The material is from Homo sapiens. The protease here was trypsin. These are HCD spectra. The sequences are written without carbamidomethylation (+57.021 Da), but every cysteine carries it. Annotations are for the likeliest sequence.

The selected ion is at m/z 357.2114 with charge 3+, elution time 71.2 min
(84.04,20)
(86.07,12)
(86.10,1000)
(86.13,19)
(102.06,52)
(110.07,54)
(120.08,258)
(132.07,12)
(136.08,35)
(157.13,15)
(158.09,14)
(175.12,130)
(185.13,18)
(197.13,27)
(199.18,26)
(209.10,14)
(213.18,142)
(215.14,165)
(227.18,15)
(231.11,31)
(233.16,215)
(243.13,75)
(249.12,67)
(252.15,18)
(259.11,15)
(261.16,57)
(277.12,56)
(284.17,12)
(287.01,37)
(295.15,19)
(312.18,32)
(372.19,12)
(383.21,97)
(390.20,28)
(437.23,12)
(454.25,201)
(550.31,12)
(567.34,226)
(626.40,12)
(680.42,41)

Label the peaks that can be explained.
175.12 (y1 +R); 312.18 (y2 +H); 383.21 (y3 +A); 454.25 (y4 +A); 567.34 (y5 +L); 284.17 (y5++); 680.42 (y6 +I); 243.13 (b2 +LE); 390.20 (b3 +F); 158.09 (y1-NH3); 295.15 (y2-NH3); 437.23 (y4-NH3); 550.31 (y5-NH3); 372.19 (b3-H2O); 215.14 (a2); 157.13 (int. LA-CO); 185.13 (int. LA); 199.18 (int. IL-CO); 209.10 (int. AH); 227.18 (int. IL); 233.16 (int. FI-CO); 249.12 (int. EF-CO); 259.11 (int. EF-H2O); 261.16 (int. FI); 277.12 (int. EF); 84.04 (immonium E-H2O); 86.10 (immonium L/I); 102.06 (immonium E); 110.07 (immonium H); 120.08 (immonium F)

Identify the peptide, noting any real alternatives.
LEFILAAHR (99%)

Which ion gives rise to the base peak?
Identity of m/z 86.10: immonium L/I - the immonium ion of leucine or isoleucine.

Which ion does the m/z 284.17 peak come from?
What appears at m/z 284.17 is y5++, namely the last 5 residues (LAAHR), charge 2+.

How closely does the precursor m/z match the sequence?
The expected m/z is 357.2099, making the error +4.1 ppm.